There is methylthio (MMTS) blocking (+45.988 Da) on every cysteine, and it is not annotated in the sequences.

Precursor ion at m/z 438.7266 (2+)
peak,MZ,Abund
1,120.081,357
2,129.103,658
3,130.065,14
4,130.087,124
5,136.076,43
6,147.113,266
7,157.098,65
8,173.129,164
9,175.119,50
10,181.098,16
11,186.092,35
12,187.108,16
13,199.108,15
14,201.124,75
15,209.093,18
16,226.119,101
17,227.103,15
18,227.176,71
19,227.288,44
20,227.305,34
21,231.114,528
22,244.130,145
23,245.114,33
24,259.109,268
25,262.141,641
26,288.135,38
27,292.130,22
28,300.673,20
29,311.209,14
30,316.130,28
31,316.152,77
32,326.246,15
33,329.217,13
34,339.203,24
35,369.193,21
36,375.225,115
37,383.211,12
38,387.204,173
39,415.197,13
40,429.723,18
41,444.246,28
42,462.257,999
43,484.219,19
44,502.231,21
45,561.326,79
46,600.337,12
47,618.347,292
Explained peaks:
- 147.113: y1
- 262.141: y2
- 375.225: y3
- 462.257: y4
- 561.326: y5
- 618.347: y6
- 383.211: y7^2+
- 259.109: b2
- 316.130: b3
- 415.197: b4
- 502.231: b5
- 129.103: y1-H2O
- 130.087: y1-NH3
- 244.130: y2-H2O
- 245.114: y2-NH3
- 444.246: y4-H2O
- 600.337: y6-H2O
- 300.673: y6-H2O^2+
- 484.219: b5-H2O
- 231.114: a2
- 288.135: a3
- 387.204: a4
- 429.723: p-H2O^2+
- 157.098: GV internal
- 173.129: SI-CO internal
- 187.108: VS internal
- 201.124: SI internal
- 316.152: SID internal
- 120.081: immonium F
Matches:
#1 [Gln->pyro-Glu]-QFGVSIDK [confident, 99%]
Molecular formula: C40H61N9O13
Calculated monoisotopic mass: 875.4389 Da
Share of listed intensity explained: 90%
Bonds covered: 7 of 7
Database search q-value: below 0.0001
Protein's organism: Arabidopsis thaliana
Order not shown by the fragments: none

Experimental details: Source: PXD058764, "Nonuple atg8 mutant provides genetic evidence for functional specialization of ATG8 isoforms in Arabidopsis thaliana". Organism(s): Arabidopsis thaliana. Conditions of this sample: strain: Col-0; material: seedlings, 7-day-old; extract: streptavidin pull-down of biotinylated proteins, on-bead trypsin digest. Protease: trypsin. How were the spectra acquired? On Orbitrap Exploris 480, using HCD.